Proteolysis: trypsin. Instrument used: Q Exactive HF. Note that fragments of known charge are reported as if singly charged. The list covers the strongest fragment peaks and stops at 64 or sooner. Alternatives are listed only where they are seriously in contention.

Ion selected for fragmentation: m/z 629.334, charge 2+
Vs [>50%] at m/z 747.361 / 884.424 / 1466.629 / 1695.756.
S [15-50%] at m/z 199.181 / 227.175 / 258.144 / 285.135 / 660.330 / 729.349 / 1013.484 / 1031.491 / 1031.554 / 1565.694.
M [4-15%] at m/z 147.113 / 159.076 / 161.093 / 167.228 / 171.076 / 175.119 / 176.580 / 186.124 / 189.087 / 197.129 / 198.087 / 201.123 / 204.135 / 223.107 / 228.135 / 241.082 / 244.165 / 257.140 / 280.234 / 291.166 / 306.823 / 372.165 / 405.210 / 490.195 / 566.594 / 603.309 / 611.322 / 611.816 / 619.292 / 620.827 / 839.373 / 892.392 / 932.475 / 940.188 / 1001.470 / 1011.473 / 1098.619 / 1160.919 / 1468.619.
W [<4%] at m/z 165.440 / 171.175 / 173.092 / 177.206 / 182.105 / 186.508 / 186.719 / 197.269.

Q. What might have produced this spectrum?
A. IIFHSGPTNSGK [high]

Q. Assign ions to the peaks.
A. 747.361 -> y8 | 884.424 -> y9 | 227.175 -> b2 | 285.135 -> FH internal | 199.181 -> a2 | 1031.491 -> y10 | 1013.484 -> y10-H2O | 660.330 -> y7 | 729.349 -> y8-H2O | 147.113 -> y1 | 204.135 -> y2 | 405.210 -> y4 | 257.140 -> FH-CO internal | 603.309 -> y6 | 372.165 -> FHS internal | 291.166 -> y3 | 186.124 -> y2-H2O

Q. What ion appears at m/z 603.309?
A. The ion y6 accounts for m/z 603.309: the last 6 residues (PTNSGK), charge 1+.

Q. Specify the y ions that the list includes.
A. y1, y2, y3, y4, y6, y7, y8, y9 and y10.

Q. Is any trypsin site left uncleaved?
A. The peptide contains none.